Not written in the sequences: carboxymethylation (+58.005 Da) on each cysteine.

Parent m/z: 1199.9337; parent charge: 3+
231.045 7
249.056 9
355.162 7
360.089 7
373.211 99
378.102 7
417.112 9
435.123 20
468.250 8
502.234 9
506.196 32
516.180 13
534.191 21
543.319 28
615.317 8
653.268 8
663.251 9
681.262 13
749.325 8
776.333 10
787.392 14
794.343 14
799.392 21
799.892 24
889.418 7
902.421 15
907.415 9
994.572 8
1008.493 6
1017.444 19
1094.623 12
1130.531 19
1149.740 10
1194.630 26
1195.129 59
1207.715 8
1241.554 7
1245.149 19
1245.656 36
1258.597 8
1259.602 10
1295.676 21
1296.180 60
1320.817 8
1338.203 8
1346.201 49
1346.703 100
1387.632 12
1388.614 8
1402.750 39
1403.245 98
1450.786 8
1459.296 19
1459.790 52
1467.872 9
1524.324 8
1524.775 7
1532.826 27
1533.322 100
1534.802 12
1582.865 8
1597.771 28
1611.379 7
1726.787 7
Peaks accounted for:
- 373.211: y3 +PEK
- 543.319: y5 +GL
- 787.392: y7 +ED
- 902.421: y8 +D
- 1017.444: y9 +D
- 1130.531: y10 +L
- 1258.597: y11 +Q
- 1387.632: y12 +E
- 1597.771: y14 +PL
- 799.392: y14^2
- 1194.630: y21^2
- 1245.149: y22^2 +T
- 1295.676: y23^2 +T
- 1346.201: y24^2 +T
- 1402.750: y25^2 +L
- 1459.296: y26^2 +L
- 1532.826: y27^2 +F
- 249.056: b2 +CS
- 378.102: b3 +E
- 435.123: b4 +G
- 534.191: b5 +V
- 681.262: b6 +F
- 794.343: b7 +L
- 1008.493: b9 +LT
- 1241.554: y11-NH3
- 1450.786: y26-NH3^2
- 1524.324: y27-NH3^2
- 231.045: b2-H2O
- 360.089: b3-H2O
- 417.112: b4-H2O
- 516.180: b5-H2O
- 663.251: b6-H2O
- 776.333: b7-H2O
- 889.418: b8-H2O
- 506.196: a5
- 653.268: a6
- 468.250: int(PLEQ)
- 799.892: y14^2 iso1
- 1195.129: y21^2 iso1
- 1245.656: y22^2 iso1
- 1259.602: y11 iso1
- 1296.180: y23^2 iso1
- 1346.703: y24^2 iso1
- 1403.245: y25^2 iso1
- 1459.790: y26^2 iso1
Sequences that fit: {"CSEGVFLLTTTPRPVIVEPLEQLDDEDGLPEK": 0.99}
Mods: only the fixed ones
Chemical formula: C158H253N37O56S
Calculated monoisotopic mass: 3596.7808 Da
Bonds covered: 19 of 31
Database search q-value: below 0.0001
Source protein: Splicing factor, proline- and glutamine-rich (Sfpq, Q8VIJ6)
Order taken from the database: C1-S2, P12-E18, P19-L20, E26-D27, G28-L29, P30-K32

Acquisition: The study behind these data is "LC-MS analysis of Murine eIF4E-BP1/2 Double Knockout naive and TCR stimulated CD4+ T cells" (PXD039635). Species of origin: Mus musculus. Sorted naive CD4+ T cells lysed in RIPA, run into a stacking gel band, reduced, alkylated, trypsin digested; nanoLC (C18, 3 h gradient) on Orbitrap Fusion, HCD. The sample: material: CD4+ T cells. enzyme=trypsin. Instrument used: Orbitrap Fusion.